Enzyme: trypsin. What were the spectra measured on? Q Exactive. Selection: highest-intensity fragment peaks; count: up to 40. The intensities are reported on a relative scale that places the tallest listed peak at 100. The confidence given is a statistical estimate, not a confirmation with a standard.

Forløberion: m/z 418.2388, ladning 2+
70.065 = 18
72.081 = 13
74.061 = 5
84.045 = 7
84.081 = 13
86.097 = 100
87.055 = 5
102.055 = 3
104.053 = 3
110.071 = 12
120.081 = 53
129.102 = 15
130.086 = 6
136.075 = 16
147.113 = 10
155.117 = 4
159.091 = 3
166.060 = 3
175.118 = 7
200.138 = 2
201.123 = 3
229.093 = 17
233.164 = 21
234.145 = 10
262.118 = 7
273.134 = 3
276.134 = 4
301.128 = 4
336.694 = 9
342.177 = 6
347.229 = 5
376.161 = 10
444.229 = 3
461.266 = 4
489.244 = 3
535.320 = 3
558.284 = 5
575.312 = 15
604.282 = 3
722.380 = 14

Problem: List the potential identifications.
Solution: LFNNISK [probable, 90%]; FLNNLSK [unlikely, 5%]
The fragments do not clearly separate these candidates.

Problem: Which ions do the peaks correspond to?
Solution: 84.08 Imm-K-NH3, 86.10 Imm-L/I, 87.06 Imm-N, 120.08 Imm-F, 129.10 y1-H2O, 130.09 y1-NH3, 147.11 y1, 201.12 int IS, 229.09 int NN, 233.16 a2, 234.15 y2, 262.12 int FN, 342.18 int NNI, 347.23 y3, 376.16 int FNN, 461.27 y4, 489.24 b4, 558.28 y5-NH3, 575.31 y5, 722.38 y6

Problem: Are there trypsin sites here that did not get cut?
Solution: Count: 0.